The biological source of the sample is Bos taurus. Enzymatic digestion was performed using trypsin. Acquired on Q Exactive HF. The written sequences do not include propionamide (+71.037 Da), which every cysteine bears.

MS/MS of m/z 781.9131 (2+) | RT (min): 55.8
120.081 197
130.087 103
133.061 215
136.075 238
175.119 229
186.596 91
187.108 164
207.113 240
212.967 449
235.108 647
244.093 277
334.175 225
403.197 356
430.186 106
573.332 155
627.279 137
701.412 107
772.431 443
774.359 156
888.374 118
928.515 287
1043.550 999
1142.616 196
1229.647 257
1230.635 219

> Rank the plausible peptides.
AYVSVN(deam)GVAQGVLER, firm

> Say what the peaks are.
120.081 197 ?
130.087 103 ?
133.061 215 ?
136.075 238 immonium Y
175.119 229 y1
186.596 91 ?
187.108 164 int. VS
207.113 240 a2
212.967 449 ?
235.108 647 b2
244.093 277 ?
334.175 225 b3
403.197 356 b4-H2O
430.186 106 ?
573.332 155 y5
627.279 137 ?
701.412 107 ?
772.431 443 y7
774.359 156 ?
888.374 118 ?
928.515 287 y9
1043.550 999 y10
1142.616 196 y11
1229.647 257 y12
1230.635 219 ?

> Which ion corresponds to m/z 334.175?
It is b3 at m/z 334.175: the first 3 residues (AYV), charge 1+.

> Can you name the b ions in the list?
b2 and b3.

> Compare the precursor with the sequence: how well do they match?
The error is +1.0 ppm relative to the theoretical m/z of 781.9123.

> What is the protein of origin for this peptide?
Beta-galactosidase (GLB1, A0A3Q1NDQ7), residues 444 to 458.